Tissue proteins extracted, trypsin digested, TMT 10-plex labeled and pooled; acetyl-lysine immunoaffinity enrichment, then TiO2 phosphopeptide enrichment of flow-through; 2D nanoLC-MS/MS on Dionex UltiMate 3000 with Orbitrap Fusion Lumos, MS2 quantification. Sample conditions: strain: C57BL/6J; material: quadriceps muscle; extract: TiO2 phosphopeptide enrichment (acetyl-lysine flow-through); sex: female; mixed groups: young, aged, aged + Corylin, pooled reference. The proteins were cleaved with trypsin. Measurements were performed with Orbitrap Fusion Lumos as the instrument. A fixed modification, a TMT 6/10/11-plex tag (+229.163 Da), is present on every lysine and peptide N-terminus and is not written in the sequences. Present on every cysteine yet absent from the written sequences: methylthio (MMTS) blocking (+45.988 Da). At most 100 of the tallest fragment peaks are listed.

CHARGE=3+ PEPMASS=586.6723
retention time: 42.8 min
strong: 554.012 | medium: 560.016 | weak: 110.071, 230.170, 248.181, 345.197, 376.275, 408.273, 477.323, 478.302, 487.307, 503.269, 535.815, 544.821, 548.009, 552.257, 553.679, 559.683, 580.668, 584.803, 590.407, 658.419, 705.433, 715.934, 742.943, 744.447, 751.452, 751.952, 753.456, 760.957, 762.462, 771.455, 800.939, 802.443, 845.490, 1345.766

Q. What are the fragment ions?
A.
m/z 376.275: y1
m/z 477.323: y2
m/z 590.407: y3
m/z 705.433: y4
m/z 345.197: b1
m/z 408.273: b3^2+
m/z 584.803: b6^2+
m/z 845.490: y6-H3PO4
m/z 658.419: y8-H3PO4^2+
m/z 478.302: b5-H3PO4^2+
m/z 535.815: b6-H3PO4^2+
m/z 554.012: precursor-H3PO4^3+
m/z 580.668: precursor-H2O^3+
m/z 230.170: whole tag

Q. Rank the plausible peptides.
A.
1) DIKAS[Phospho]DITK 99%

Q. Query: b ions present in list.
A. b1, b3 and b6.

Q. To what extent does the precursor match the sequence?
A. Using the theoretical m/z of 586.6721, one obtains an error of +0.4 ppm.

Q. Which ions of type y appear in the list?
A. y1, y2, y3 and y4.

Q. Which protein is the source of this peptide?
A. Titin (Ttn, A2ASS6), residues 16274 to 16282.